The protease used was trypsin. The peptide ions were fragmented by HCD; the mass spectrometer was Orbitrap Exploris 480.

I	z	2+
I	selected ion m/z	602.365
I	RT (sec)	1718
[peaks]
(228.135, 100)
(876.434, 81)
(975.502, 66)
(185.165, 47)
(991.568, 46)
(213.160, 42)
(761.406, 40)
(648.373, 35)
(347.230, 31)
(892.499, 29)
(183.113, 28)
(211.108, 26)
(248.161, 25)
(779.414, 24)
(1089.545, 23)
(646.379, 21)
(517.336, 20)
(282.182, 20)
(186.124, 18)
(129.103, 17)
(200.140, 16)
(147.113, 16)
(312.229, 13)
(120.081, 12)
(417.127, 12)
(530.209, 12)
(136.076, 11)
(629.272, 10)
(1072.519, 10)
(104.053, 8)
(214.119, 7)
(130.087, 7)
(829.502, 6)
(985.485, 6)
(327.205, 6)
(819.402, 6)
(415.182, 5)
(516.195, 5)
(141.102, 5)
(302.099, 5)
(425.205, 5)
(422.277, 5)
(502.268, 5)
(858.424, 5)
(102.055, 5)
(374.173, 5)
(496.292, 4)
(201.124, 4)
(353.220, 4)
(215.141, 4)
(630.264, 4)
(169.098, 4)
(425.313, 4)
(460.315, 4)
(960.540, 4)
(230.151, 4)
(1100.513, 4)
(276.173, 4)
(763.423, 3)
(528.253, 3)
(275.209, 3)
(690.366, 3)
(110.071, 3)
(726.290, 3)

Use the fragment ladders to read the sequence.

For the precursor at m/z 602.365 in charge state 2+, the neutral mass is 1202.715 Da.

y series, reading in from the C-terminus, initial value water plus a proton (19.018):
y1 147.113: +128.095 = K
y2 275.209: +128.096 = K
y3 422.277: +147.068 = F
y5 648.373: +226.096 = a gap that could be E + P
y6 779.414: +131.041 = M
y7 892.499: +113.085 = L/I
y8 991.568: +99.069 = V
From: last y ion; to: whole peptide (MH+); difference: 212.15 = a gap that could be L/I + V

We read the b series from the N-terminus, starting from a proton (1.007):
b2 213.160: +212.153 = a gap that could be L/I + V
b3 312.229: +99.069 = V
b4 425.313: +113.084 = L/I

These steps get as far as [212.153 Da]VLM[226.096 Da]FKK, leaving the gaps open. Each L may be isoleucine.

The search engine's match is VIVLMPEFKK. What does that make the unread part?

The gap of 212.153 is VI, calculated 212.152.
The gap of 226.096 is PE, calculated 226.095.
The peptide's calculated mass is 1202.710 Da.

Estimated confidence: secure
Assigned peaks: 185.17 (a2+); 991.57 (y8+); 213.16 (b2+); 761.41 (y6-H2O+); 648.37 (y5+); 892.50 (y7+); 779.41 (y6+); 129.10 (y1-H2O+); 147.11 (y1+); 312.23 (b3+); 120.08 (imm(F)); 104.05 (imm(M)); 130.09 (y1-NH3+); 422.28 (y3+); 502.27 (int PEFK); 102.06 (imm(E)); 374.17 (int PEF); 496.29 (y8++); 425.31 (b4+); 275.21 (y2+)